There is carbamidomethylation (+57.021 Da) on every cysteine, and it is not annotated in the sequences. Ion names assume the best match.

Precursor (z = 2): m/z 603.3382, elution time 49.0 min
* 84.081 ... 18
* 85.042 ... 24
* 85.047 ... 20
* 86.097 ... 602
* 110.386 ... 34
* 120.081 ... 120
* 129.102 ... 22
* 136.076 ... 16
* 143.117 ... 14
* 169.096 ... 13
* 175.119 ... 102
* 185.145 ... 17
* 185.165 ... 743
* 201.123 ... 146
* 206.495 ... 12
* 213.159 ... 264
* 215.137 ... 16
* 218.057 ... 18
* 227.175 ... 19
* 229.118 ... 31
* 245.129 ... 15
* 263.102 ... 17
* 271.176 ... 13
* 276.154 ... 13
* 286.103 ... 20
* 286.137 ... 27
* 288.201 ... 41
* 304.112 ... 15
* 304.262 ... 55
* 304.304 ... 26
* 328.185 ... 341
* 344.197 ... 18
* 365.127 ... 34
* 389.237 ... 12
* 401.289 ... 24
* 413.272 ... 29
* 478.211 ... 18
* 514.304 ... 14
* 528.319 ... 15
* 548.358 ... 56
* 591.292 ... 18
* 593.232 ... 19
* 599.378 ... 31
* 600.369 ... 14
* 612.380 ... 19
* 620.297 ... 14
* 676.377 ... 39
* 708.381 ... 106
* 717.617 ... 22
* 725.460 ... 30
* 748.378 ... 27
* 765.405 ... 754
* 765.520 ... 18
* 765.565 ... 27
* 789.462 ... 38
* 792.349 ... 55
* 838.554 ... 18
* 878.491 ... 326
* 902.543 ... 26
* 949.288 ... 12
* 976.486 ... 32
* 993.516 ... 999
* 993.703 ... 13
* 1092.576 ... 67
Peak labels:
y1 175.119
y2 288.201
y3 401.289
y4 548.358
y5 708.381
y6 765.405
y7 878.491
y8 993.516
y9 1092.576
b2 213.159
b3 328.185
y2-NH3 271.176
y6-NH3 748.378
y8-NH3 976.486
a2 185.165
int. DI-CO 201.123
int. GC 218.057
int. IL 227.175
int. DI 229.118
int. DIG 286.137
int. GCF 365.127
int. IGCF 478.211
immonium L/I 86.097
immonium F 120.081
Possible peptides:
1. LVDIGCFILR - secure, 99%
Modified residues: only the fixed ones | Chemical formula: C55H92N14O14S | Monoisotopic mass: 1204.6638 Da | Mass error: -1.6 ppm | Explained intensity: 85% | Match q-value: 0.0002 | Protein match: Uncharacterized protein (TGGT1_211250, S7UJP9) | Species: Toxoplasma gondii | Order not fixed by the main ion series: none

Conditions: Species of origin: Toxoplasma gondii GT1. Sample details: material: tachyzoites. Digestion enzyme: trypsin. MS/MS acquired on Q Exactive.